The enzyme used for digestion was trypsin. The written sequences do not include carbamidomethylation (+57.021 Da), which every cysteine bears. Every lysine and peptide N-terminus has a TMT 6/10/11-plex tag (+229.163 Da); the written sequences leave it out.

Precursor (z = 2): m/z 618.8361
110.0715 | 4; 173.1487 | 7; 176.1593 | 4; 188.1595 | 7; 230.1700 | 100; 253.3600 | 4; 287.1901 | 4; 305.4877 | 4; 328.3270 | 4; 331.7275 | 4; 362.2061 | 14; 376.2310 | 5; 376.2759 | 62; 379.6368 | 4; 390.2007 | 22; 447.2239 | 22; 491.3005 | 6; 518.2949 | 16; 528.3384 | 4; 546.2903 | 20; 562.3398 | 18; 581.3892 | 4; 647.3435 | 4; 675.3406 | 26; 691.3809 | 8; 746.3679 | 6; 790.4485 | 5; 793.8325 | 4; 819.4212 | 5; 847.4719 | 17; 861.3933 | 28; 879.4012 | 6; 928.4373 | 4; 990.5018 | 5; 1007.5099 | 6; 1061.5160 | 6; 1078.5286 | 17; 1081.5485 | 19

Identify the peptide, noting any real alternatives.
CGVEADK (99%)

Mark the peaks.
ion	m/z
whole tag	230.1700
a1	362.2061
y1	376.2759
b1	390.2007
b2	447.2239
y2	491.3005
a3	518.2949
b3	546.2903
y3	562.3398
b4	675.3406
y4	691.3809
b5	746.3679
y5	790.4485
y6	847.4719
b6	861.3933

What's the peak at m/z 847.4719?
m/z 847.4719 is due to y6, that is, the last 6 residues (GVEADK), charge 1+.

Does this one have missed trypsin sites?
None were missed.

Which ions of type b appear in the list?
b1, b2, b3, b4, b5 and b6.

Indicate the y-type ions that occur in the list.
y1, y2, y3, y4, y5 and y6.